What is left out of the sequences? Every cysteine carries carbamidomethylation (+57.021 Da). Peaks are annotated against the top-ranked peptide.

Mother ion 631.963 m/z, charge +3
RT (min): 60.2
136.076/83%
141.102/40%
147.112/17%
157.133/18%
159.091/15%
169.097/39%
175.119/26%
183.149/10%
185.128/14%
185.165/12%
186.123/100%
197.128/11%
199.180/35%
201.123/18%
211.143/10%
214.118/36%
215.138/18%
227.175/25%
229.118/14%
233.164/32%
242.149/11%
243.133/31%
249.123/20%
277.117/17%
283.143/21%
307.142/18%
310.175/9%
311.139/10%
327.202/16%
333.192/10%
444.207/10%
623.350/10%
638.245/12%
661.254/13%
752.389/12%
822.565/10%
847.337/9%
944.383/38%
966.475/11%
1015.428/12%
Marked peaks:
- 136.076: imm(Y)
- 141.102: internal AP-CO
- 147.112: y1
- 159.091: imm(W)
- 169.097: internal AP
- 186.123: a2
- 199.180: internal LL-CO
- 214.118: b2
- 215.138: internal LE-CO
- 227.175: internal LL
- 243.133: internal LE
- 249.123: internal EF-CO
- 277.117: internal EF
- 283.143: internal FY-CO
- 307.142: y2
- 310.175: b3-NH3
- 311.139: internal FY
- 327.202: b3
- 444.207: y3
- 638.245: internal PWCGH
- 661.254: y5
- 847.337: y6
- 944.383: y7
- 1015.428: y8
First choice: NVLLEFYAPWCGHCK - 99%
Formula: C87H124N22O22S2; Matched intensity: 74%; Bond coverage: 9 of 14; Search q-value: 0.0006; Precursor neutral mass: 1892.867 Da

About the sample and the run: Proteins were subjected to digestion with trypsin. Fragmentation was done with HCD.